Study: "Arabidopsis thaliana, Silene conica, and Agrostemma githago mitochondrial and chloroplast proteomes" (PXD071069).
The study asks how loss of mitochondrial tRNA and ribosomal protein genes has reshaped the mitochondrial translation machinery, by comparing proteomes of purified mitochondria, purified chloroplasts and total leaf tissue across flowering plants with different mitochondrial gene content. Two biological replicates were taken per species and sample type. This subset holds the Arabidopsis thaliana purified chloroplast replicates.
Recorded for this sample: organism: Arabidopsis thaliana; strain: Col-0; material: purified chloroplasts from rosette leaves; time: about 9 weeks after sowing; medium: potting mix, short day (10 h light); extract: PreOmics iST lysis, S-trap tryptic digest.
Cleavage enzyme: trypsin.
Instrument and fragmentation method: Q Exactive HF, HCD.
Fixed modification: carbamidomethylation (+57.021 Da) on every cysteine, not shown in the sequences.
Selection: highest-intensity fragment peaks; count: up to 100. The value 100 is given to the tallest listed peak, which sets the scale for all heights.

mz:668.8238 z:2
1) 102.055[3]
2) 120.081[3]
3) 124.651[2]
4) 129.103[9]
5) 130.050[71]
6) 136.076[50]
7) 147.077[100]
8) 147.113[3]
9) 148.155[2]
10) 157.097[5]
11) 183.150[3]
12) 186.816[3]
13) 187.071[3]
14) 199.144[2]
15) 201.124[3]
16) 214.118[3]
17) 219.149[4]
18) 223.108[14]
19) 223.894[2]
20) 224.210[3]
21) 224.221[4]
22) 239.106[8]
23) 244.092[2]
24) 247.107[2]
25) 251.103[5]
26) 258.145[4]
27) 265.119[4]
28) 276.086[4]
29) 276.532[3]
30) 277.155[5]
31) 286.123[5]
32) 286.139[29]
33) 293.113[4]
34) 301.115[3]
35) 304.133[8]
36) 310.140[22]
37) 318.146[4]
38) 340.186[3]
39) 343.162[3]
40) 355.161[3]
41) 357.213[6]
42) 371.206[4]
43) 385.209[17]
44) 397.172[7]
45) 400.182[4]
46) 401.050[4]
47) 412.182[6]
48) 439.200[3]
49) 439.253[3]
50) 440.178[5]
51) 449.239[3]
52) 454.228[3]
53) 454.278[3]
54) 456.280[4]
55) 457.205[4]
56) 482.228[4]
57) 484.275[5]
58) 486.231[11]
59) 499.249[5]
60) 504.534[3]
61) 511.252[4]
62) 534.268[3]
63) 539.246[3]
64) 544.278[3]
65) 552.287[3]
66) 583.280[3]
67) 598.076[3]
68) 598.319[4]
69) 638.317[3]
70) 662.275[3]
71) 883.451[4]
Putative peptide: VGEVVNGEGVSYQ 0.99
Modified residues: none
Mass error: +1.8 ppm
Matched intensity: 69%
Bond coverage: 8 of 12
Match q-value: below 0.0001
Observed mass: 1335.633 Da
Peak assignments: imm E at 102.055, a2+ at 129.103, y1-NH3+ at 130.050, imm Y at 136.076, y1+ at 147.077, b2+ at 157.097, internal-GE at 187.071, internal-VV at 199.144, internal-VN at 214.118, internal-SY-CO at 223.108, internal-GEG at 244.092, internal-SY at 251.103, a3+ at 258.145, b3+ at 286.139, y2-NH3+ at 293.113, internal-NGE at 301.115, y2+ at 310.140, internal-GEGV at 343.162, a4+ at 357.213, b4+ at 385.209, y3+ at 397.172, internal-VNGE at 400.182, a5+ at 456.280, b5+ at 484.275, b6+ at 598.319, b7-NH3+ at 638.317